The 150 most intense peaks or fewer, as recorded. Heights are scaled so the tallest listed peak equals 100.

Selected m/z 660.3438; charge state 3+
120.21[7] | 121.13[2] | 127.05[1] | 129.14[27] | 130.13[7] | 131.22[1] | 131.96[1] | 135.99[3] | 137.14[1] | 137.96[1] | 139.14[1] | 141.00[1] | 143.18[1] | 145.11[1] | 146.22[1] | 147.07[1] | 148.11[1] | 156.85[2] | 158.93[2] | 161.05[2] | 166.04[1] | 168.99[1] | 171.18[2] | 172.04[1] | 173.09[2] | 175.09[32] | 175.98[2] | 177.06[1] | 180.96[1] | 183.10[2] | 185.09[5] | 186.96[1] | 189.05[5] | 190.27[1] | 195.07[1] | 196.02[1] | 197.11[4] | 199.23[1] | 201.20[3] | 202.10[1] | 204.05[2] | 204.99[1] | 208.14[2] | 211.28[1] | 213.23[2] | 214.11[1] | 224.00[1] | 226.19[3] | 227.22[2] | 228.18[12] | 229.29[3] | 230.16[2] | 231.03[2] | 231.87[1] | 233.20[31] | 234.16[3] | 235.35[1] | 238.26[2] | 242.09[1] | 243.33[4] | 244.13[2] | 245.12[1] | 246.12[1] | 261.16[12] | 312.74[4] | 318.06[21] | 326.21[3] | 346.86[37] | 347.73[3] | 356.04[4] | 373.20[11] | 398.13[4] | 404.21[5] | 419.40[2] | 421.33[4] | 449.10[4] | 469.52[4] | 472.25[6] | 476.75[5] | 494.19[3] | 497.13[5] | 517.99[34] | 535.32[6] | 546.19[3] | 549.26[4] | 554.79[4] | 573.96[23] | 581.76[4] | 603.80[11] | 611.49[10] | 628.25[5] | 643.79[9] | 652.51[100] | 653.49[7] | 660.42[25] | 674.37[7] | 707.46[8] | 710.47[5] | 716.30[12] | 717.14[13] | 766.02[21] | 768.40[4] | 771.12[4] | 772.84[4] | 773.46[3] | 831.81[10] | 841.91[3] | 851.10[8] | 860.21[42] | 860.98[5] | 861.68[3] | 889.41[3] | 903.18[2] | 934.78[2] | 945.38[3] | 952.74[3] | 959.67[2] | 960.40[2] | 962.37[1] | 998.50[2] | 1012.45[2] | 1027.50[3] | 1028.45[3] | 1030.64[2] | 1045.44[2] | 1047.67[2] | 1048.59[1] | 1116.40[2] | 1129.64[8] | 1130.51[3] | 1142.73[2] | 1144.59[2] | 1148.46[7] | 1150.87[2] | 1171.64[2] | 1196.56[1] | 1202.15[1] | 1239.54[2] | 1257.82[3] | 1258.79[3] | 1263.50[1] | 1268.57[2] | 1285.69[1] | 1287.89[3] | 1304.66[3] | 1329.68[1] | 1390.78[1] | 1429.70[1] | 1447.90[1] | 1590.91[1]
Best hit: FLGMVKPGDQVDFRVDR, near certain, 99%
Mass error: +0.1 ppm | Bonds covered: 10 of 16 | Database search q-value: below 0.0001 | Protein match: Fatty acid synthase (MSMEI_4637, I7GCU8) | Location: 1299-1315 | Organism: Mycolicibacterium smegmatis | Observed mass: 1978.010 Da | Order not shown by the fragments: G8-D9, Q10-D12, F13-D16
Labelled peaks:
- 175.09: y1
- 233.20: a2
- 261.16: b2
- 318.06: b3
- 346.86: y5++
- 449.10: b4
- 517.99: y8++
- 573.96: y15+++
- 603.80: y10++
- 611.49: y16+++
- 652.51: y11++
- 674.37: y5-H2O
- 707.46: y12-H2O++
- 716.30: y12++
- 766.02: y13++
- 773.46: b7
- 831.81: y14++
- 851.10: y15-H2O++
- 860.21: y15++
- 889.41: y7-NH3
- 903.18: b16++
- 945.38: b9

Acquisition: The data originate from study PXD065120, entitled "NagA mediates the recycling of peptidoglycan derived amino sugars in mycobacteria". organism=Mycolicibacterium smegmatis. The proteins had been digested by trypsin. Data acquired on Orbitrap Fusion. Fragment tolerance: 0.5 m/z.